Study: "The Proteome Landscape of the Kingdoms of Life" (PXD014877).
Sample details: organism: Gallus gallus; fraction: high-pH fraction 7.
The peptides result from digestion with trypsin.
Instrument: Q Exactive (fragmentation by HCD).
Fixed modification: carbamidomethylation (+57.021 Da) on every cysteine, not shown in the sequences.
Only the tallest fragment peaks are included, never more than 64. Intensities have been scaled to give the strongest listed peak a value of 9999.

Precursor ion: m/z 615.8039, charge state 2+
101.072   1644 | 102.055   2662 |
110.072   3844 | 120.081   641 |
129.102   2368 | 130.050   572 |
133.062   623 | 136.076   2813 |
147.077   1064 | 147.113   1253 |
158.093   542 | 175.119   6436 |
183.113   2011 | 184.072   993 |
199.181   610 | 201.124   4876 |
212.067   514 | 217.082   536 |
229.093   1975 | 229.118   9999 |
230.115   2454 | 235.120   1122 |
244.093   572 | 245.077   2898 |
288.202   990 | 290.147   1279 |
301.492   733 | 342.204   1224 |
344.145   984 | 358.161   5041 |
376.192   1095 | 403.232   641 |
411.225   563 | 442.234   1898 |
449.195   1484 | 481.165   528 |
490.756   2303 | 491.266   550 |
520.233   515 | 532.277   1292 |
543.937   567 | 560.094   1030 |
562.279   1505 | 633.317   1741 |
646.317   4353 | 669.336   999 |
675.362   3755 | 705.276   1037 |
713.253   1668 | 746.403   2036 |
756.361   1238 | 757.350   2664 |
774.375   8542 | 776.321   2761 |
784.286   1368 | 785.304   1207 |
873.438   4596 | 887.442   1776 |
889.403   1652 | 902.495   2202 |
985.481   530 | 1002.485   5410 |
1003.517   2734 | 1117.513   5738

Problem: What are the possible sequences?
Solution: IDEVQNEIDR
Match confidence: secure, 99%

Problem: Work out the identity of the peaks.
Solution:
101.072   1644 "imm. Q" | 102.055   2662 "imm. E" |
110.072   3844 "?" | 120.081   641 "?" |
129.102   2368 "?" | 130.050   572 "?" |
133.062   623 "?" | 136.076   2813 "?" |
147.077   1064 "?" | 147.113   1253 "?" |
158.093   542 "y1-NH3" | 175.119   6436 "y1" |
183.113   2011 "?" | 184.072   993 "?" |
199.181   610 "?" | 201.124   4876 "a2" |
212.067   514 "?" | 217.082   536 "int(DE-CO)" |
229.093   1975 "?" | 229.118   9999 "b2" |
230.115   2454 "?" | 235.120   1122 "?" |
244.093   572 "int(NE)" | 245.077   2898 "int(DE)" |
288.202   990 "?" | 290.147   1279 "y2" |
301.492   733 "?" | 342.204   1224 "?" |
344.145   984 "int(DEV)" | 358.161   5041 "b3" |
376.192   1095 "?" | 403.232   641 "y3" |
411.225   563 "?" | 442.234   1898 "?" |
449.195   1484 "?" | 481.165   528 "?" |
490.756   2303 "?" | 491.266   550 "?" |
520.233   515 "?" | 532.277   1292 "y4" |
543.937   567 "?" | 560.094   1030 "?" |
562.279   1505 "?" | 633.317   1741 "?" |
646.317   4353 "y5" | 669.336   999 "?" |
675.362   3755 "?" | 705.276   1037 "?" |
713.253   1668 "?" | 746.403   2036 "?" |
756.361   1238 "y6-H2O" | 757.350   2664 "y6-NH3" |
774.375   8542 "y6" | 776.321   2761 "?" |
784.286   1368 "?" | 785.304   1207 "?" |
873.438   4596 "y7" | 887.442   1776 "?" |
889.403   1652 "?" | 902.495   2202 "?" |
985.481   530 "?" | 1002.485   5410 "y8" |
1003.517   2734 "?" | 1117.513   5738 "y9"